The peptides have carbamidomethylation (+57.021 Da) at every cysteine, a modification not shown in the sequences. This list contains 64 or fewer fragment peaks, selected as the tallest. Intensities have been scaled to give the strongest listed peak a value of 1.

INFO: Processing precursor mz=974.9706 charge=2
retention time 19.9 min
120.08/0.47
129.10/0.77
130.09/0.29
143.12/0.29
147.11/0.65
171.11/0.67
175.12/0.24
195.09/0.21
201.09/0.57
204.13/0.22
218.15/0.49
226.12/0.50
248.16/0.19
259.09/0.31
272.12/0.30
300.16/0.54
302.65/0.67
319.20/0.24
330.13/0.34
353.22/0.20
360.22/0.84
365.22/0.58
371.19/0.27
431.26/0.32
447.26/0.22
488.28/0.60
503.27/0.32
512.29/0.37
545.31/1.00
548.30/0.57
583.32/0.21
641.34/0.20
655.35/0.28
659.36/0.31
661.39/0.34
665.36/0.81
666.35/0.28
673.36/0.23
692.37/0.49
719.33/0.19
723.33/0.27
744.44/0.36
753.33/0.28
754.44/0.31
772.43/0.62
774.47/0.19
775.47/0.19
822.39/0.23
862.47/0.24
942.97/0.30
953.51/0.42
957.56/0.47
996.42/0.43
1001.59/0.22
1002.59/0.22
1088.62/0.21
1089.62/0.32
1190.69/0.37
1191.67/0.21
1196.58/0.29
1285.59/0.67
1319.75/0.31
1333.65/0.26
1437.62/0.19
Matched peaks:
665.36,y6-NH3
129.10,a2
147.11,y1
365.22,y3
218.15,y2
120.08,imm F
996.42,b10
953.51,y9
512.29,y4
272.12,internal PSS
1196.58,y12
130.09,y1-NH3
753.33,b7
723.33,y14-NH3++
371.19,internal PSSV
1333.65,y13
583.32,y5
719.33,b15++
1437.62,b15
Top candidate: VGICGEHGGEPSSVAFFAK (prob. 90%)
PTMs: only the fixed ones
Formula: C86H129N23O27S
Theoretical neutral mass: 1947.9149 Da
Intensity explained: 31%
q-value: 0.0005
Source protein: Pyruvate, phosphate dikinase (LOC100840523, A0A0Q3J0Y5)
Position in protein: 903-921
Taxon: Brachypodium distachyon
Order taken from the database: V1-E6, G8-E10, P11-V14

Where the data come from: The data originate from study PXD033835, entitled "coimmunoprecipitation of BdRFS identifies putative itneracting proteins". Sample: Brachypodium distachyon. The digest was prepared with trypsin. Fragmentation: HCD; instrument: Q Exactive HF.